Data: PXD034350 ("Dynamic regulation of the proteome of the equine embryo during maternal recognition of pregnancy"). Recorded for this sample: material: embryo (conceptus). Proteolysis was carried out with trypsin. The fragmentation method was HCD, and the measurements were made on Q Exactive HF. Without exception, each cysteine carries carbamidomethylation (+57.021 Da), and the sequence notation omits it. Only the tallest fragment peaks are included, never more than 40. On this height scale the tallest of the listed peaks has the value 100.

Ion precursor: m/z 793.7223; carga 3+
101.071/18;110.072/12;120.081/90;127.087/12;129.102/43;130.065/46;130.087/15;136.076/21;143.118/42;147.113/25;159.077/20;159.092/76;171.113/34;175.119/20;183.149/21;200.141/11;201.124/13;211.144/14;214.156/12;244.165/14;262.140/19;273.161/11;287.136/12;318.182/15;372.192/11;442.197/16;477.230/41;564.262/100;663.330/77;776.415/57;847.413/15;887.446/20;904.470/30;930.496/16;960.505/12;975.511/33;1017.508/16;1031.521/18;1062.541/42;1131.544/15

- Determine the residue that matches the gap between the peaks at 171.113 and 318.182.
  The step is 147.069; phenylalanine (F) has residue mass 147.068 and matches it.

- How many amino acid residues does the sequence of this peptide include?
  Number of residues: 24.

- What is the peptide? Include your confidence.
  AVFPLSNSGSGGGWSAQLVSSQDK
Confidence in the match: 99%
Runners-up: none close

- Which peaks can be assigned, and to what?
  101.071 [immonium Q]; 120.081 [immonium F]; 129.102 [y1-H2O]; 130.087 [y1-NH3]; 143.118 [a2]; 147.113 [y1]; 159.077 [internal SA]; 159.092 [immonium W]; 171.113 [b2]; 183.149 [internal PL-CO]; 201.124 [internal LS]; 211.144 [internal PL]; 262.140 [y2]; 287.136 [internal SAQ]; 318.182 [b3]; 477.230 [y4]; 564.262 [y5]; 663.330 [y6]; 776.415 [y7]; 887.446 [y8-NH3]; 904.470 [y8]; 975.511 [y9]; 1017.508 [b11]; 1062.541 [y10]; 1131.544 [b13]

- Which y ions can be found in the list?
  y1, y2, y4, y5, y6, y7, y8, y9 and y10.